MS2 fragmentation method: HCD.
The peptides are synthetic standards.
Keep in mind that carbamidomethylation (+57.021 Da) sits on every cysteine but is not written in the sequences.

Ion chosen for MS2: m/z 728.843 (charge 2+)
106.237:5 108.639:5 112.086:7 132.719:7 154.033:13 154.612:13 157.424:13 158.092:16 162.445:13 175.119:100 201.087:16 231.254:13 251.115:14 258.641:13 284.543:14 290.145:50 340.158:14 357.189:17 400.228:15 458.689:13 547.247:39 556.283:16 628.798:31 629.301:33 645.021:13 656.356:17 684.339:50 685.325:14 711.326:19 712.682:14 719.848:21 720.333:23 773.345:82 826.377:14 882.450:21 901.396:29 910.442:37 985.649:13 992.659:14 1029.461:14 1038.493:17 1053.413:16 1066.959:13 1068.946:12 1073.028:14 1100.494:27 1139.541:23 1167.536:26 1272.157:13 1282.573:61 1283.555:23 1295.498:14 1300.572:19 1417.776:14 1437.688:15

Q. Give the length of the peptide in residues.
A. Residues: 13.

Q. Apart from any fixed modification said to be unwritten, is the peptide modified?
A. No, nothing to report.

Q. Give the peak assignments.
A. y1 = 175.119, y7 = 773.345, b12 = 1282.573, b6 = 684.339, y2 = 290.145, y5 = 547.247, b8 = 910.442, y11^2+ isotope = 629.301, y11^2+ = 628.798, y8 = 901.396, y10 = 1100.494, b11 = 1167.536, a11 = 1139.541, p-NH3^2+ = 720.333, b10 = 1038.493, b3 = 357.189, b5 = 556.283, b2 = 201.087, y1-NH3 = 158.092, y9 = 1029.461, b3-NH3 = 340.158, immonium R-NH3 = 112.086

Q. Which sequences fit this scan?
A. AERAQQPEAGEDR, very high, 99%

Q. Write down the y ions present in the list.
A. y1, y2, y5, y7, y8, y9, y10 and y11.